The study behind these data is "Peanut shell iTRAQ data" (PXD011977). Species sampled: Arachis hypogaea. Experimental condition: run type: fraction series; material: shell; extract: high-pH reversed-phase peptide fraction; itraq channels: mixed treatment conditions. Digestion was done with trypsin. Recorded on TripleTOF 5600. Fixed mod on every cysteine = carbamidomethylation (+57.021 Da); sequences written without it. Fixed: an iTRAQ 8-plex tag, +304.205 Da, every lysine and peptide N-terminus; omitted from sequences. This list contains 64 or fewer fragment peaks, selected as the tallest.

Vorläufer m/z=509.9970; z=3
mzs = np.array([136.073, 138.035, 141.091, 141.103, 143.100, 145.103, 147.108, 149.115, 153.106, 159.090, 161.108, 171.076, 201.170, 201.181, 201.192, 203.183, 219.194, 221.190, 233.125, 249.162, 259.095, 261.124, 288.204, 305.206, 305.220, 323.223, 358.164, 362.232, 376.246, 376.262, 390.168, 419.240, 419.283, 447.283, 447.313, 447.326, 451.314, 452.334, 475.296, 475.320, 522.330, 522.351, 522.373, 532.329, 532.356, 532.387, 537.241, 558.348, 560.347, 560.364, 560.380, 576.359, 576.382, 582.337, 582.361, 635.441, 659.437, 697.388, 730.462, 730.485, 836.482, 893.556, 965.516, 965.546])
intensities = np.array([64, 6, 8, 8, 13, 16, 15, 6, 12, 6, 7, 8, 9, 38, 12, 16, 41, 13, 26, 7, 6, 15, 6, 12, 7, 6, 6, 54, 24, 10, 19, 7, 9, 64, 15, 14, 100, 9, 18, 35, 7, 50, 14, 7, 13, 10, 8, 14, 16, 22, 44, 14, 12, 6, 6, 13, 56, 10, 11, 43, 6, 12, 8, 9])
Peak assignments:
m/z 451.314: y1 +K
m/z 522.351: y2 +A
m/z 635.441: y3 +I
m/z 376.246: b1 +A
m/z 447.283: b2 +A
m/z 560.364: b3 +L
m/z 659.437: b4 +V
m/z 730.485: b5 +A
m/z 419.283: a2
m/z 136.073: Y immonium
Candidates:
1) AALVAYIAK | confident, 99%
Modifications: only the fixed ones | Monoisotopic mass: 1526.9646 Da | Precursor error: +3.0 ppm | Intensity explained: 38% | Cleavages seen: 8 of 8 | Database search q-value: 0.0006 | Neutral mass: 1526.969 Da | Order not shown by the fragments: none